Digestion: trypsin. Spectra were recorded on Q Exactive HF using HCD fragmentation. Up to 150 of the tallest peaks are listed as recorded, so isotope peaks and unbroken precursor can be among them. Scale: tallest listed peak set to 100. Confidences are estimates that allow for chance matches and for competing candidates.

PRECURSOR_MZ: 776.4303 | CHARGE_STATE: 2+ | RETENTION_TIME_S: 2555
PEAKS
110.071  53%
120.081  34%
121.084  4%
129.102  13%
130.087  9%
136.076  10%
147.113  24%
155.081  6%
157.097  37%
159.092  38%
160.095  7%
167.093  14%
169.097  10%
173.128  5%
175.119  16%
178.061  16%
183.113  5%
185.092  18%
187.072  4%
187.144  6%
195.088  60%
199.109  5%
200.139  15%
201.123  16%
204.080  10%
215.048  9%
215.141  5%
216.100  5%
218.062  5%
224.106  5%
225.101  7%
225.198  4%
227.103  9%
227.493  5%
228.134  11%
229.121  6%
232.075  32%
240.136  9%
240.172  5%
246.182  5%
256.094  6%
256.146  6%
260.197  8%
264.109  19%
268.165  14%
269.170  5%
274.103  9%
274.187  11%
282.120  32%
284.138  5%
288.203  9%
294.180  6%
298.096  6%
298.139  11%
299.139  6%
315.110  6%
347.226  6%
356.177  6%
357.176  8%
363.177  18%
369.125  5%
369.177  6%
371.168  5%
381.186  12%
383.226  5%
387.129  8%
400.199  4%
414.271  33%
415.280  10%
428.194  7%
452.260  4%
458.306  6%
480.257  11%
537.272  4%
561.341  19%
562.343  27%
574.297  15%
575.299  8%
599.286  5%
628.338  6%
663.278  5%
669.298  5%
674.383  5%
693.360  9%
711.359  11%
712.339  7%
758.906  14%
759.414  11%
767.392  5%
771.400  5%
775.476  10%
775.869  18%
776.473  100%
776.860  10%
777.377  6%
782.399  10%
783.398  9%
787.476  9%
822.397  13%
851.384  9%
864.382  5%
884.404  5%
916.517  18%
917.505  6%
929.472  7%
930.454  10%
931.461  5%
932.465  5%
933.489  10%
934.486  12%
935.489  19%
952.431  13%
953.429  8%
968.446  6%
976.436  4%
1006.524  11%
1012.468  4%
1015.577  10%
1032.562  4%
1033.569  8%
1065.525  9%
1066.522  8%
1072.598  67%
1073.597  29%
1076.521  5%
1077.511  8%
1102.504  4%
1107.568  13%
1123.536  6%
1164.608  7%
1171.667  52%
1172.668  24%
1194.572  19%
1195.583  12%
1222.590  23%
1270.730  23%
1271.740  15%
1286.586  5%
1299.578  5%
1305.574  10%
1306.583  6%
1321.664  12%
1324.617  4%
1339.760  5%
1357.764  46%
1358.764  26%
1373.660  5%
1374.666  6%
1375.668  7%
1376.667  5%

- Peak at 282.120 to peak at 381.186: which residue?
  The gap amounts to 99.066; the matching residue is valine (V) at residue mass 99.068.

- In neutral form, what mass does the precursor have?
  The calculation (m/z − 1.00728) × 2 returns 1550.846 Da.

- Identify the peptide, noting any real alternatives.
  1. GHSVVGVEISELGIR, probability 99%

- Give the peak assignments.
  110.071 = imm(H), 167.093 = a2, 175.119 = y1, 195.088 = b2, 264.109 = b3-H2O, 282.120 = b3, 288.203 = y2, 363.177 = b4-H2O, 381.186 = b4, 452.260 = a5, 458.306 = y4, 480.257 = b5, 537.272 = b6, 674.383 = y6, 916.517 = y8, 1015.577 = y9, 1072.598 = y10, 1073.597 = y10 isotope, 1171.667 = y11, 1172.668 = y11 isotope, 1270.730 = y12, 1271.740 = y12 isotope, 1339.760 = y13-H2O, 1357.764 = y13, 1358.764 = y13 isotope
Another precursor seems to contribute: SPWGC[Carbamidomethyl]VGHGALYHSQSPEAFFAHC[Carbamidomethyl]PGIK (4+, m/z 775.11): 147.113 = y1, 185.092 = b2, 260.197 = y2, 371.168 = b3, 414.271 = y4, 428.194 = b4, 711.359 = y6, 782.399 = y7, 929.472 = y8, 1373.660 = y12